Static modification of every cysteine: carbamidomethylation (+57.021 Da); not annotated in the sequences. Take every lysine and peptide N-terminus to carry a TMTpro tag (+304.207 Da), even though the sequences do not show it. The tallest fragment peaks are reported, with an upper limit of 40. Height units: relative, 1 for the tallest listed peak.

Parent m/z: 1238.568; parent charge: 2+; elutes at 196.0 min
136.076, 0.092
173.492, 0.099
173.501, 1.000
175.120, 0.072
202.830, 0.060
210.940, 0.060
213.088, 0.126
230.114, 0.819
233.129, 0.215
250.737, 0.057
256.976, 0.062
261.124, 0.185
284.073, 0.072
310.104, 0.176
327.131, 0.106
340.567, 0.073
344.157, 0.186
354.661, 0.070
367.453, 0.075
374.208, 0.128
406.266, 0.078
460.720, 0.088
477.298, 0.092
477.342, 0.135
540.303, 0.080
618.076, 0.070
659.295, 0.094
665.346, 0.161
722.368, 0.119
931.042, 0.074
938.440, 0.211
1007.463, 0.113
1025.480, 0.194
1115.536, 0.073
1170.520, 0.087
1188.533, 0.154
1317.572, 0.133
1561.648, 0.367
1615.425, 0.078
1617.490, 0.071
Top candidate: GSSEGSESYEEDPYLVVNPN (prob. 90%)
Chemical formula: C100[13C]7H159N23[15N]2O42; Calculated mass: 2475.1250 Da; Intensity explained: 55%; Backbone bonds with an ion: 9 of 19; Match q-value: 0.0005; Protein match: DNA replication licensing factor MCM6 (Mcm6, P97311); Termini: one end was not made by the enzyme; Residues the ladder does not order: G1-E4, S6-E7, E11-D12, P13-V17, P19-N20
Fragment annotation: 136.076 is imm(Y); 213.088 is y(2)-NH3; 230.114 is y(2); 233.129 is internal-PY-CO; 261.124 is internal-PY; 327.131 is y(3)-NH3; 344.157 is y(3); 374.208 is internal-PYL; 665.346 is b(4); 722.368 is b(5); 938.440 is b(7); 1007.463 is b(8)-H2O; 1025.480 is b(8); 1170.520 is b(9)-H2O; 1188.533 is b(9); 1317.572 is b(10); 1561.648 is b(12)

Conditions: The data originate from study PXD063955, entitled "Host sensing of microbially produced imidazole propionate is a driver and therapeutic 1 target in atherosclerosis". The sample under study is from Mus musculus. The protease used was trypsin. The mass spectrometer used was Orbitrap Fusion, with HCD as the fragmentation method.